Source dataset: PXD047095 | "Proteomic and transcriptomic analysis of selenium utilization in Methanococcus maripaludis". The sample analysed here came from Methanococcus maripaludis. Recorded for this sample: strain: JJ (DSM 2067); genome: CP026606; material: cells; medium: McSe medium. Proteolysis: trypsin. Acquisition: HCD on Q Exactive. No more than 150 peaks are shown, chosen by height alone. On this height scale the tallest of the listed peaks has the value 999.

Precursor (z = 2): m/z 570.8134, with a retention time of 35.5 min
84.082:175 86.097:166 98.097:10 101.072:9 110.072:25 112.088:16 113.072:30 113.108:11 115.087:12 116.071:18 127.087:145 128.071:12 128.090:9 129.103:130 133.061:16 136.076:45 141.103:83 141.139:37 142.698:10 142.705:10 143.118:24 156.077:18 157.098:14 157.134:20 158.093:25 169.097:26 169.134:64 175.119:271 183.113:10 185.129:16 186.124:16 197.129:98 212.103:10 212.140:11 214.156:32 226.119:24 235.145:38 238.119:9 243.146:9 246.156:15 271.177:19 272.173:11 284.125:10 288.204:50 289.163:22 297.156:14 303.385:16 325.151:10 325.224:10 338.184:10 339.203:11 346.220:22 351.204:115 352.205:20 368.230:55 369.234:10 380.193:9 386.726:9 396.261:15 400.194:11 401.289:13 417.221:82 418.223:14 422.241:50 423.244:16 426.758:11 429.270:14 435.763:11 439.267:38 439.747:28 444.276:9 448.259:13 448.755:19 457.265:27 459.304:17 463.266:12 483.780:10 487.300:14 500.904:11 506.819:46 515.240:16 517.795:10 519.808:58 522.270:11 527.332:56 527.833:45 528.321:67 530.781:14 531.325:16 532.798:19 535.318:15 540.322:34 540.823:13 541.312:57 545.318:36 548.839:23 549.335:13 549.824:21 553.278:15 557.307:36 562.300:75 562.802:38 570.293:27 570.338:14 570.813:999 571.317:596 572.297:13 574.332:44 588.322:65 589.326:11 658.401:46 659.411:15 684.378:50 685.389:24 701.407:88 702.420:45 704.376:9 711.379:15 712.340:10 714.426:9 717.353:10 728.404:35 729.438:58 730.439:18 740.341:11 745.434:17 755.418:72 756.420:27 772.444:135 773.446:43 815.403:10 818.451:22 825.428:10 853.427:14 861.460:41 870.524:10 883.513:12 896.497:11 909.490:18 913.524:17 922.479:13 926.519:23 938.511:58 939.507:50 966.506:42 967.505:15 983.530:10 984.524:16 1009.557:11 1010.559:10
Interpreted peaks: 570.813 -> prec 2+, 571.317 -> prec 2+ isotope, 175.119 -> y1, 86.097 -> imm. L/I, 562.300 -> prec-NH3 2+, 938.511 -> a7, 288.204 -> y2, 939.507 -> a7 isotope, 136.076 -> imm. Y, 966.506 -> b7, 562.802 -> prec-NH3 2+ isotope, 158.093 -> y1-NH3, 271.177 -> y2-NH3, 984.524 -> y7, 112.088 -> imm. R-NH3, 967.505 -> b7 isotope, 853.427 -> b6, 401.289 -> y3, 740.341 -> b5, 825.428 -> a6, 712.340 -> a5
Plausible peptides:
1. RYSFE(cam)ILR: 30%
2. something else: 70%
Observed mass: 1139.612 Da